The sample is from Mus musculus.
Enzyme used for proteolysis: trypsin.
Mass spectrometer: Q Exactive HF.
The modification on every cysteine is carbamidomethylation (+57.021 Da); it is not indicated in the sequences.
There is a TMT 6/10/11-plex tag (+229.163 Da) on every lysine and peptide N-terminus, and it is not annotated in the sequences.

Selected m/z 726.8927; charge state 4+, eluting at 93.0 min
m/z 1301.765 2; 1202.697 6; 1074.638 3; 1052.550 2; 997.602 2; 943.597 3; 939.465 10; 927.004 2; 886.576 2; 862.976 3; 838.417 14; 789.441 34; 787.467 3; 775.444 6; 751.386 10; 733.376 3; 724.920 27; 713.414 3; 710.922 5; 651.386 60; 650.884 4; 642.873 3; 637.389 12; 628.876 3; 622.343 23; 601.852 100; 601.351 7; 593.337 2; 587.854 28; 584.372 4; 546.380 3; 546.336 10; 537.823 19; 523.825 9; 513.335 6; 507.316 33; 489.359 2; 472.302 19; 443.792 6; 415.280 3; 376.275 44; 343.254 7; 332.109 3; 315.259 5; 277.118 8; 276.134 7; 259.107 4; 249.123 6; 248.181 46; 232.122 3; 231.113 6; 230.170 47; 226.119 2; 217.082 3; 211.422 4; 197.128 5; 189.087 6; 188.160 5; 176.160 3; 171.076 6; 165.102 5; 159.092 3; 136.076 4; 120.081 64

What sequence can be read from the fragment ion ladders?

Precursor neutral mass is 2903.542 Da (m/z 726.8927, charge state 4+).

We read the y series from the C-terminus, starting from water plus a proton (19.018):
y1 376.275: +357.257 = K(+229.16)
y2 507.316: +131.041 = M
y3 622.343: +115.027 = D
y4 751.386: +129.043 = E
y5 838.417: +87.031 = S
y6 939.465: +101.048 = T
y7 1052.550: +113.085 = L/I
Beyond the last y ion, up to the whole peptide (MH+): 1852.00 = an open gap

Start at 1.007 (a proton) and follow the b series from the N-terminus:
b1 343.254: +342.247 = L/I with the terminal +229.16
b? 943.597: +600.343 = an open gap
b? 1074.638: +131.041 = M
b? 1202.697: +128.059 = Q
b? 1301.765: +99.068 = V

The complement of y 1052.550 lies 551.24 from b 1301.765: an open gap

Result: L<gap 600.343>MQV<gap 551.24>LTSEDMK, incomplete where a mass is shown. Each L may be isoleucine.

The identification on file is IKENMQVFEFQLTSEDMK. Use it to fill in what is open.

K[TMT6plex]EN weighs 600.343, for the gap of 600.343.
FEFQ weighs 551.238, for the gap of 551.24.
Peptide mass: 2903.538 Da (calculated).

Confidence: 0.99
Assigned peaks: 120.081 [imm. F] | 171.076 [int TS-H2O] | 189.087 [int TS] | 217.082 [int SE] | 230.170 [cleaved tag] | 249.123 [int FE-CO] | 259.107 [int FE-H2O] | 276.134 [int FQ] | 277.118 [int FE] | 315.259 [a1] | 332.109 [int SED] | 343.254 [b1] | 376.275 [y1] | 415.280 [b3++] | 472.302 [b4++] | 507.316 [y2] | 537.823 [b5++] | 593.337 [b6-NH3++] | 601.351 [int KEN] | 601.852 [b6++] | 622.343 [y3] | 642.873 [b7-NH3++] | 651.386 [b7++] | 724.920 [b8++] | 733.376 [y4-H2O] | 751.386 [y4] | 789.441 [b9++] | 838.417 [y5] | 862.976 [b10++] | 927.004 [b11++] | 939.465 [y6] | 943.597 [b4] | 1052.550 [y7] | 1074.638 [b5] | 1202.697 [b6] | 1301.765 [b7]